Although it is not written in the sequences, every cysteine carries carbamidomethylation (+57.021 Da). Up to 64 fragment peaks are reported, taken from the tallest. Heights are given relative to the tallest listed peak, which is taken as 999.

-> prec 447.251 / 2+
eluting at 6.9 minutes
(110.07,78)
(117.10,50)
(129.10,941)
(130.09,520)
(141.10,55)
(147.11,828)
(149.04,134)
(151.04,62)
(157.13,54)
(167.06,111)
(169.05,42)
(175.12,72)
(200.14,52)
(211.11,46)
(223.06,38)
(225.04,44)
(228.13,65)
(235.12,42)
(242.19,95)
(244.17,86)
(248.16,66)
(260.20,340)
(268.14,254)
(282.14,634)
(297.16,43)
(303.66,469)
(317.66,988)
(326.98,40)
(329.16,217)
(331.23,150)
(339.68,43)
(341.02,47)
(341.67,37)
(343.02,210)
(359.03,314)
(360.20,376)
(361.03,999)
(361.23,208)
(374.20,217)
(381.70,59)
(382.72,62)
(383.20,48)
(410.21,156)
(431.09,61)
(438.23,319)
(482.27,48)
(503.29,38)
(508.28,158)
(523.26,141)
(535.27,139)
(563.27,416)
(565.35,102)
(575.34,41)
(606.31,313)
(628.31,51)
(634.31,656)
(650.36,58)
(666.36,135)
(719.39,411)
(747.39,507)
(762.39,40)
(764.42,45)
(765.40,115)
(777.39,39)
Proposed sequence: GDRPHALK, probability 99%
Formula: C38H64N14O11
Bond coverage: 5 of 7
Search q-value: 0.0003
Fragment assignments: 147.11 -> y1 | 260.20 -> y2 | 331.23 -> y3 | 565.35 -> y5 | 361.23 -> y6^2 | 329.16 -> b3 | 563.27 -> b5 | 282.14 -> b5^2 | 634.31 -> b6 | 317.66 -> b6^2 | 747.39 -> b7 | 374.20 -> b7^2 | 129.10 -> y1-18 | 130.09 -> y1-17 | 242.19 -> y2-18 | 606.31 -> a6 | 719.39 -> a7 | 235.12 -> int(PH) | 110.07 -> imm(H)

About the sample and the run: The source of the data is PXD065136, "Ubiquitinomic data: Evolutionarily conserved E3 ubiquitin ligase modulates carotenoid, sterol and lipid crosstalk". Organism: Phaffia rhodozyma. Sample details: strain: CBS 6938; material: cells; time: 12 h culture; extract: K-ε-GG ubiquitin remnant peptide enrichment. The protease here was trypsin. Instrument and fragmentation method: Q Exactive HF-X, HCD.